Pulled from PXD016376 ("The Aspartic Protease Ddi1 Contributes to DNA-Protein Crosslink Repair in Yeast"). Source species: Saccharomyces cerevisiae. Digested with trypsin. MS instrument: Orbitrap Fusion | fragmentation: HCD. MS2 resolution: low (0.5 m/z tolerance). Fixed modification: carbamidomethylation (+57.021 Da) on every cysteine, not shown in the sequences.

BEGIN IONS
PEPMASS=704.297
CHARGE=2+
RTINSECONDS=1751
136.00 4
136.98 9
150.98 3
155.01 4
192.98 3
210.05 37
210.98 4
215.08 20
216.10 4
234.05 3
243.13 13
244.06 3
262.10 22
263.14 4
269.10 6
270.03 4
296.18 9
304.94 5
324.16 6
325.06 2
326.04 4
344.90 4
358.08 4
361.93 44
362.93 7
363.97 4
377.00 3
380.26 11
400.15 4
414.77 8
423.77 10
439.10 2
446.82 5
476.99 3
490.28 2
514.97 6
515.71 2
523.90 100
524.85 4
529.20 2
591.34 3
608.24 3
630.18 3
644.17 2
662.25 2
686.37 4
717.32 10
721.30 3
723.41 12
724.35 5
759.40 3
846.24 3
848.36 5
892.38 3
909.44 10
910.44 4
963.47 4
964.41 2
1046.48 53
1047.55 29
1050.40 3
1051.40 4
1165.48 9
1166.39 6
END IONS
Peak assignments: [(215.08, "a2"), (243.13, "b2"), (717.32, "y6"), (1165.48, "y10"), (136.98, "y1-H2O"), (1166.39, "y10 iso1"), (269.10, "y2"), (848.36, "y7"), (155.01, "y1"), (400.15, "y3"), (358.08, "b3"), (963.47, "y8"), (630.18, "y5"), (1050.40, "y9"), (964.41, "y8 iso1"), (529.20, "y4")]
Best match: IEDSDMSTEMNK(+8)
Estimated confidence: 0.90
Modifications: a heavy SILAC label on K12
Matched intensity: 18%
Bond coverage: 10 of 11
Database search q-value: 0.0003
Precursor neutral mass: 1406.579 Da
Order not fixed by the main ion series: I1-E2